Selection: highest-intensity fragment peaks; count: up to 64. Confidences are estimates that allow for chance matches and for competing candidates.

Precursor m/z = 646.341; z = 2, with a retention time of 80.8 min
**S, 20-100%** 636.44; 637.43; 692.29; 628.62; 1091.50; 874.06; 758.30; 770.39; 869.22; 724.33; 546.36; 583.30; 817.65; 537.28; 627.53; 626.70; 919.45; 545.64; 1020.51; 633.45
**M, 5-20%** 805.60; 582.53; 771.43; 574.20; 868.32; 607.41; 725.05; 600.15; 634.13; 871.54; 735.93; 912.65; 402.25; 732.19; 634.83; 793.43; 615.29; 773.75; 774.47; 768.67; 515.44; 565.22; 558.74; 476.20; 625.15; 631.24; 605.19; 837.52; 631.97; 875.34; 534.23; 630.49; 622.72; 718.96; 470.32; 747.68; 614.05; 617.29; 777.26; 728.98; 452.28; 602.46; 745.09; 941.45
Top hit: SLATNLSEELSK (confidence 99%)
PTMs: none
From protein: Chalcone-flavonone isomerase family protein (KIW84_052157, A0A9D5AEJ6)
Residues: 213-224
Measured neutral mass: 1290.667 Da
Order taken from the database: S1-L2, N5-L6, E9-K12
Fragment annotation: 476.20 y4; 546.36 y10++; 583.30 b6-NH3; 605.19 y5; 692.29 y6; 919.45 y8; 1020.51 y9; 1091.50 y10

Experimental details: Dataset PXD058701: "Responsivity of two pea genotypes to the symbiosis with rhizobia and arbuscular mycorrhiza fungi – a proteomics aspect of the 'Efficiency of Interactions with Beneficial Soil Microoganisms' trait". In terms of species, the sample is from Lathyrus oleraceus. The study compares root proteome responses of a highly symbiotically responsive pea genotype (k-8274) and a low-responsive genotype (k-3358) grown in non-sterile soil. Plants were left uninoculated, given mineral nitrogen, inoculated with rhizobia, or co-inoculated with rhizobia and arbuscular mycorrhizal fungi, and roots were harvested after four weeks. This deposit holds only a subset of runs (control and rhizobia plus AMF). Proteolysis: trypsin. Tandem mass spectra were obtained on LTQ Orbitrap by means of CID fragmentation. Fragment tolerance: 0.5 m/z.